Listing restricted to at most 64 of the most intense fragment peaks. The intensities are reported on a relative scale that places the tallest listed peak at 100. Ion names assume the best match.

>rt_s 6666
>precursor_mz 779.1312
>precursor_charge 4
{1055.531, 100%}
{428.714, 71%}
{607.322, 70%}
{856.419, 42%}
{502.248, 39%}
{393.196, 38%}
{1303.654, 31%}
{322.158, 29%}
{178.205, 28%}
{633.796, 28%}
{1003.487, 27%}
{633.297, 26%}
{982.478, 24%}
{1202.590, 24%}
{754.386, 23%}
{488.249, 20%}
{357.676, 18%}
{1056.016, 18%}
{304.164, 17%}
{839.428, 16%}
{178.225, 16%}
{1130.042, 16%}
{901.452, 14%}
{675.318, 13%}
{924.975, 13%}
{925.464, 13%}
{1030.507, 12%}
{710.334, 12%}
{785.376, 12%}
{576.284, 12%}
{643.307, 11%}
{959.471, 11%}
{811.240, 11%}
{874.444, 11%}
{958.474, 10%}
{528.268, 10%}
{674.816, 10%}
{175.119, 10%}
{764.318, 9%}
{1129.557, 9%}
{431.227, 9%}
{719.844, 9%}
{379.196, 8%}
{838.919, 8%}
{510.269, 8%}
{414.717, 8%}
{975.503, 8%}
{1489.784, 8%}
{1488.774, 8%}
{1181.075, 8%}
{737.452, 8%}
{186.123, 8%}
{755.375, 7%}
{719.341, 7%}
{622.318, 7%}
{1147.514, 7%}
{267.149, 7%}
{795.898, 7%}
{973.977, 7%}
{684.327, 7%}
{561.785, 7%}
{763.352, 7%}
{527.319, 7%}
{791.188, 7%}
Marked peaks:
- 175.12: y1
- 510.27: y4
- 607.32: y5
- 304.16: y5²⁺
- 754.39: y6
- 901.45: y7
- 958.47: y8
- 1055.53: y9
- 528.27: y9²⁺
- 1202.59: y10
- 1303.65: y11
- 1488.77: y13
- 838.92: y15²⁺
- 874.44: y16²⁺
- 924.98: y17²⁺
- 982.48: y18²⁺
- 1056.02: y19²⁺
- 1129.56: y20²⁺
- 431.23: b3
- 643.31: b5
- 322.16: b5²⁺
- 357.68: b6²⁺
- 785.38: b7
- 393.20: b7²⁺
- 856.42: b8
- 428.71: b8²⁺
- 1003.49: b9
- 502.25: b9²⁺
- 633.30: b11²⁺
- 719.34: b13²⁺
- 973.98: y18-NH3²⁺
- 674.82: b12-H2O²⁺
- 710.33: b13-H2O²⁺
- 186.12: internal GK
- 633.80: b11²⁺+i
- 675.32: b12-H2O²⁺+i
- 719.84: b13²⁺+i
- 839.43: y15²⁺+i
- 959.47: y8+i
- 1489.78: y13+i
Best hit: HRHPDAAAFFDTASTGKTFPGFFPSTFR
Assignment confidence: 0.99
Modifications: none
Bond coverage: 20 of 27
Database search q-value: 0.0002
Observed mass: 3112.496 Da

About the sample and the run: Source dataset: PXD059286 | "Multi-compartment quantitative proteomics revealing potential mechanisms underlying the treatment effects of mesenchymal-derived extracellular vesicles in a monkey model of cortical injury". The material is from Macaca mulatta. Protein digestion was performed with trypsin. Instrument: Orbitrap Fusion Lumos, HCD.